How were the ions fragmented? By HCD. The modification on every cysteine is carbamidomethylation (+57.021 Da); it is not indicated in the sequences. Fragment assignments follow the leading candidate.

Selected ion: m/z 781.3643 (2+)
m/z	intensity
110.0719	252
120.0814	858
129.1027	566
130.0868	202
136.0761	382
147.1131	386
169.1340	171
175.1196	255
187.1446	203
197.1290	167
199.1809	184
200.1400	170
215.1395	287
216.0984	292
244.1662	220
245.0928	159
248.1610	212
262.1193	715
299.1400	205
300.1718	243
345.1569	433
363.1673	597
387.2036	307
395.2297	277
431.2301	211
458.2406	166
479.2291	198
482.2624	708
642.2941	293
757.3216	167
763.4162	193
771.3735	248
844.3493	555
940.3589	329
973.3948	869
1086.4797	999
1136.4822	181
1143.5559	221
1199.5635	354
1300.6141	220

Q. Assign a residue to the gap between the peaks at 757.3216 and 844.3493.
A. It works out to 87.0277, which fits serine (S) (residue mass 87.0320).

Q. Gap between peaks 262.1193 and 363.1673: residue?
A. They sit 101.0480 apart, and that matches threonine (T) (residue mass 101.0477).

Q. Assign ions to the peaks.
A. 147.1131 -> y1 +K, 479.2291 -> y4 +CTA, 642.2941 -> y5 +Y, 757.3216 -> y6 +D, 844.3493 -> y7 +S, 973.3948 -> y8 +E, 1086.4797 -> y9 +L, 1199.5635 -> y10 +L, 1300.6141 -> y11 +T, 262.1193 -> b2 +FN, 363.1673 -> b3 +T, 129.1027 -> y1-H2O, 130.0868 -> y1-NH3, 200.1400 -> y2-H2O, 245.0928 -> b2-NH3, 345.1569 -> b3-H2O, 458.2406 -> b4-H2O, 187.1446 -> internal TL-CO, 197.1290 -> internal TL-H2O, 215.1395 -> internal TL, 216.0984 -> internal NT, 120.0814 -> immonium F, 136.0761 -> immonium Y

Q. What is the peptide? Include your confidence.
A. FNTLLESDYCTAK (0.99)